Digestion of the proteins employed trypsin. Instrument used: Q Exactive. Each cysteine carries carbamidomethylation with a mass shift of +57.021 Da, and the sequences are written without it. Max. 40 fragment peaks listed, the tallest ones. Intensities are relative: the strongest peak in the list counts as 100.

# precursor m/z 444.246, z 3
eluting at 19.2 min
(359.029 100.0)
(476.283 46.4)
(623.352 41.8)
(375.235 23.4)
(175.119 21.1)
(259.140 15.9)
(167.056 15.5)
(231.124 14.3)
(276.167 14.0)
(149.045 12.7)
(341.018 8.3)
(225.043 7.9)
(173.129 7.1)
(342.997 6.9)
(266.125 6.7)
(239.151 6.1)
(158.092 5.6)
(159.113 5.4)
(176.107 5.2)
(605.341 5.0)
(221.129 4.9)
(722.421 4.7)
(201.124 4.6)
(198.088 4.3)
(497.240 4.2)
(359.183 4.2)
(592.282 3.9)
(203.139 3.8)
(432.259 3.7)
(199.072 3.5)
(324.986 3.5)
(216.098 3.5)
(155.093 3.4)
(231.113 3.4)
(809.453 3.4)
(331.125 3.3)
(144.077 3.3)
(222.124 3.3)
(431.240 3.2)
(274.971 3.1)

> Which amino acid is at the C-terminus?
Arginine (R).

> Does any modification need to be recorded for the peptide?
The answer is no.

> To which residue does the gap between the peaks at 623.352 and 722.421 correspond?
Peak-to-peak difference 99.069; matches valine (V), residue mass 99.068.

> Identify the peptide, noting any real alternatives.
* QKHQSVFTVTR (99%)

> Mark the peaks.
158.092: y(1)-NH3, 173.129: int TV-CO, 175.119: y(1), 198.088: int QS-H2O, 201.124: int TV, 216.098: int QS, 239.151: b(2)-H2O, 259.140: y(2)-NH3, 266.125: int HQ, 276.167: y(2), 375.235: y(3), 476.283: y(4), 592.282: b(5)-NH3, 605.341: y(5)-H2O, 623.352: y(5), 722.421: y(6), 809.453: y(7)